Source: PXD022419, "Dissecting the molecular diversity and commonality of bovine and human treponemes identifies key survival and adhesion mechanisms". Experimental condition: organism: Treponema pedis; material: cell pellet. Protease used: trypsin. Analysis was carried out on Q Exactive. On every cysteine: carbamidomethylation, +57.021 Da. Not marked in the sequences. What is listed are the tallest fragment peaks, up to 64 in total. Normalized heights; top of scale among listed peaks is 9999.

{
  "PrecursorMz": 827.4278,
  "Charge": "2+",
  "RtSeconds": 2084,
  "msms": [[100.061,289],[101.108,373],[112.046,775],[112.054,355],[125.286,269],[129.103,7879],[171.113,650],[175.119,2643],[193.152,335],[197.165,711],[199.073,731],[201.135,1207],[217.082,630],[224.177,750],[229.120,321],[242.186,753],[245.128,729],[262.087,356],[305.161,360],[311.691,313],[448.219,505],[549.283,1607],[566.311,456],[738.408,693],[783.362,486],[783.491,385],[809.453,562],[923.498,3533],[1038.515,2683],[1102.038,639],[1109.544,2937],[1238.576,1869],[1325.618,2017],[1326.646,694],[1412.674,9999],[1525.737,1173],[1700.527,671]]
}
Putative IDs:
#1 KLSSEADNASYTVLR (prob. 0.99)
PTMs: none | Chemical formula: C70H116N20O26 | Calculated mass: 1652.8370 Da | Precursor mass error: +2.5 ppm | Explained intensity: 56% | Cleavages seen: 9 of 14 | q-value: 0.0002 | Protein: Electron transfer flavoprotein-quinoneoxidoreductase ydiS (TPE_1241, S6A3N8) | Residues: 94-108 | Residues whose order the peaks leave open: S4-E5, S10-L14
Ion assignments:
y13 1412.674
y8 923.498
y10 1109.544
y9 1038.515
y1 175.119
y12 1325.618
y14 1525.737
b2 242.186
b2-H2O 224.177
y6 738.408
SE internal 217.082
y7 809.453
a1 101.108